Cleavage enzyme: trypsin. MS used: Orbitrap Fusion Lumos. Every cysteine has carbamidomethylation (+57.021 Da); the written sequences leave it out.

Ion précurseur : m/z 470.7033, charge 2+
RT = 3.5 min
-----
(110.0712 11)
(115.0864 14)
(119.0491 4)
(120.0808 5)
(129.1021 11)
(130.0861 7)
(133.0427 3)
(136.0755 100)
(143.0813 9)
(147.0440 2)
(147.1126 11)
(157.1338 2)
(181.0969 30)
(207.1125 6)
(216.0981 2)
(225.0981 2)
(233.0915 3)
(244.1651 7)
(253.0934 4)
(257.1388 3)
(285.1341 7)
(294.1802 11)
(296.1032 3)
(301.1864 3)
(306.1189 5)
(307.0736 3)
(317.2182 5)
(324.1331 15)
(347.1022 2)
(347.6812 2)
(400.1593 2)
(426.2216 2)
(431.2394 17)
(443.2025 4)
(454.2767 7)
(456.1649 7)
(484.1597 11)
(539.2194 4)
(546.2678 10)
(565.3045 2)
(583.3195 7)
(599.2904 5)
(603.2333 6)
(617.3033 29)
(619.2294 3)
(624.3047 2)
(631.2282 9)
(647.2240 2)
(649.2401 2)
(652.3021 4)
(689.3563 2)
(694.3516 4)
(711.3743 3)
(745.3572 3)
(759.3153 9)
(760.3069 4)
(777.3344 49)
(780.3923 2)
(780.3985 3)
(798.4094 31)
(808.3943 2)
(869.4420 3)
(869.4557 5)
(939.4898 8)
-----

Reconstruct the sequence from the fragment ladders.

The precursor m/z of 470.7033 at charge 2+ translates to a neutral mass of 939.392 Da.

y series from the C-terminal end, starting value H2O + H+ (19.018):
y1 147.1126: +128.0948 = K
y2 294.1802: +147.0676 = F
y3 431.2394: +137.0592 = H
y4 546.2678: +115.0284 = D
y5 617.3033: +71.0355 = A
y6 777.3344: +160.0311 = C(+57.02)
Subtracting the last y ion from MH+: 163.06 = Y

Assigned peptide YCADHFK, theoretical mass 939.391 Da.

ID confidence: 99%
Annotated peaks: y1 (147.1126), y2 (294.1802), y3 (431.2394), y4 (546.2678), y5 (617.3033), y6 (777.3344), b5 (647.2240), y1-H2O (129.1021), y1-NH3 (130.0861), y5-H2O (599.2904), y6-NH3 (760.3069), a2 (296.1032), a5 (619.2294), internal-DH-CO (225.0981), internal-DH (253.0934), internal-HF-CO (257.1388), internal-HF (285.1341), internal-CAD (347.1022), internal-DHF (400.1593), internal-CADH (484.1597), immonium H (110.0712), immonium F (120.0808), immonium C(cam) (133.0427), immonium Y (136.0755)